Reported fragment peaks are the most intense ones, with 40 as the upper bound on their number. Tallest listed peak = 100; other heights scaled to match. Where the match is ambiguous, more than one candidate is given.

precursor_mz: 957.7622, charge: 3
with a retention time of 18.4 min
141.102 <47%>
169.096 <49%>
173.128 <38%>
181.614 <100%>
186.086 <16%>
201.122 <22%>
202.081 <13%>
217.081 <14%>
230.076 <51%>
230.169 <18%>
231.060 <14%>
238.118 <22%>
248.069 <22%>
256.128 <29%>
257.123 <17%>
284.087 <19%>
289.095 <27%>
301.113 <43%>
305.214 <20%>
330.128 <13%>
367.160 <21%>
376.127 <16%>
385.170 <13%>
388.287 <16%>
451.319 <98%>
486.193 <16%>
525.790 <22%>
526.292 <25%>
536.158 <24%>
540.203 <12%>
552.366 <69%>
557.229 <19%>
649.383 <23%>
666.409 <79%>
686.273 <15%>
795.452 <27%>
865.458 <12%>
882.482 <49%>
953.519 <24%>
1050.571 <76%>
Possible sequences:
#1 NDAGQAEC[+57.0215]SC[+57.0215]QVTVDDAPASENTK[+304.2071] (0.99)
Mods: carbamidomethylation on C8, carbamidomethylation on C10 and a TMTpro tag on K24
Monoisotopic mass: 2870.2619 Da
Bonds covered: 12 of 23
Taxon: Homo sapiens
Measured neutral mass: 2870.265 Da
Order not fixed by the main ion series: N1-D2, G4-Q5, C8-A17
Peak identities: 451.319: y1, 552.366: y2, 666.409: y3, 795.452: y4, 882.482: y5, 953.519: y6, 1050.571: y7, 525.790: y7 2+, 230.076: b2, 301.113: b3, 486.193: b5, 557.229: b6, 686.273: b7, 649.383: y3-NH3, 865.458: y5-NH3, 284.087: b3-NH3, 540.203: b6-NH3, 202.081: a2, 141.102: AP-CO internal, 169.096: AP internal, 173.128: VT-CO internal, 186.086: GQ internal, 201.122: VT internal, 217.081: SE internal, 231.060: DD internal, 238.118: PAS-H2O internal, 248.069: C[+57.0215]S internal, 256.128: PAS internal, 257.123: AGQ internal, 289.095: C[+57.0215]Q internal, 330.128: VDD internal, 376.127: SC[+57.0215]Q internal, 385.170: PASE internal, 536.158: C[+57.0215]SC[+57.0215]Q internal, 305.214: intact tag, 526.292: y7 2+ M+1

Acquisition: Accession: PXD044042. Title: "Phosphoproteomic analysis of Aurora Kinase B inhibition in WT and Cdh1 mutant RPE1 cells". This one is from Homo sapiens. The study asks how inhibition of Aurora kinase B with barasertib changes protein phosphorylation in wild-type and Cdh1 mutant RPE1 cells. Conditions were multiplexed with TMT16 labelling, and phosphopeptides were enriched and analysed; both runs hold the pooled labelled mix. Experimental condition: strain: RPE1; material: cells; tmt mix: wild type and Cdh1 mutant, barasertib and untreated. Digestion protease: trypsin. Fragmentation: HCD; instrument: Orbitrap Eclipse.